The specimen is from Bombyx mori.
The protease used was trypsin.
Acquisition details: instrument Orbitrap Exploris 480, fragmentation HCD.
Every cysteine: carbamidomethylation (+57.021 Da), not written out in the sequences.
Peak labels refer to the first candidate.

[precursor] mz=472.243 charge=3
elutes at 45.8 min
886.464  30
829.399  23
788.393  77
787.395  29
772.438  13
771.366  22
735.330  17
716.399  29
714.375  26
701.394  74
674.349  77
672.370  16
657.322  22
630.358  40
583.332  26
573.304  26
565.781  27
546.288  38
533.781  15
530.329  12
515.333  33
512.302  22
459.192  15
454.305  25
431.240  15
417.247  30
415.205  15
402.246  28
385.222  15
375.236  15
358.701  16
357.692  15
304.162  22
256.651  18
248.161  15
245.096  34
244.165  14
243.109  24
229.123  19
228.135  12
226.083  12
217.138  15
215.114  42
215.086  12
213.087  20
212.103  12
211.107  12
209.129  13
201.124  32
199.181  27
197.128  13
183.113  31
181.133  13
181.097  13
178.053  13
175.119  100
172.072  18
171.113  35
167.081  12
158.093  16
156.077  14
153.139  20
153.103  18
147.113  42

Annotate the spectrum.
[(147.11, "y1"), (153.10, "b2-H2O"), (171.11, "b2"), (248.16, "y2"), (385.22, "y3"), (533.78, "y10-CH4SO^2"), (565.78, "y10^2"), (573.30, "y5"), (672.37, "y6"), (787.40, "y7"), (886.46, "y8")]

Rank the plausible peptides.
GLNPM[Oxidation]VDVTSHTK (probable)

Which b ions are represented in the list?
b2.

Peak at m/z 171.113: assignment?
The ion at m/z 171.113 is b2, corresponding to the first 2 residues (GL), charge 1+.

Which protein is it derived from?
SUMO-1 activating enzyme (733026, Q1HPK7), residues 99 to 111.